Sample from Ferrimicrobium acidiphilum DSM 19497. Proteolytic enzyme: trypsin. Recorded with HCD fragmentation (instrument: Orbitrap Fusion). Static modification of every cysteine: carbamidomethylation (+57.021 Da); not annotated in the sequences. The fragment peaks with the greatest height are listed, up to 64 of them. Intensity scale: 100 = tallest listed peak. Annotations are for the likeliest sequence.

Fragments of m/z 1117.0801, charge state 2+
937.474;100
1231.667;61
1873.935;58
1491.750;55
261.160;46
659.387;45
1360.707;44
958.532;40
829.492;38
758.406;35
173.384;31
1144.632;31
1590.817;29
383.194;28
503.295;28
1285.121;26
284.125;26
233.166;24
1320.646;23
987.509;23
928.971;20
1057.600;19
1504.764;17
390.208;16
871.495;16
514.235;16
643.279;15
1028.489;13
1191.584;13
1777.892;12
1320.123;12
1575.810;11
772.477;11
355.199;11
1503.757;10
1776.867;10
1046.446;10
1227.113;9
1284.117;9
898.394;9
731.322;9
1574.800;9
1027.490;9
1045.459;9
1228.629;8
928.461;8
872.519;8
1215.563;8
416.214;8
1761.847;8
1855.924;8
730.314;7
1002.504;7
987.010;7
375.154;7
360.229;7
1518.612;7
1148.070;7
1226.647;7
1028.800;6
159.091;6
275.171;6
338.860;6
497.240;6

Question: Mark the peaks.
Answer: 390.208: y3 +TNR, 503.295: y4 +L, 659.387: y6 +GV, 772.477: y7 +I, 829.492: y8 +G, 958.532: y9 +E, 1057.600: y10 +V, 1144.632: y11 +S, 1231.667: y12 +S, 1360.707: y13 +E, 1491.750: y14 +M, 1590.817: y15 +V, 1776.867: y17 +GE, 1873.935: y18 +P, 937.474: y18(2+), 987.010: y19(2+) +V, 261.160: b2 +FL, 360.229: b3 +V, 1002.504: b9, 1855.924: y18-H2O, 928.461: y18-H2O(2+), 233.166: a2, 284.125: internal PGE, 383.194: internal VPGE, 514.235: internal PGEVM, 643.279: internal PGEVME

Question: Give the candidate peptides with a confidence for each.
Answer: FLVPGEVMESSVEGIGVLTNR (confidence 99%)

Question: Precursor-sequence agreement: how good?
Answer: Against the calculated m/z of 1117.0803, the error is -0.2 ppm.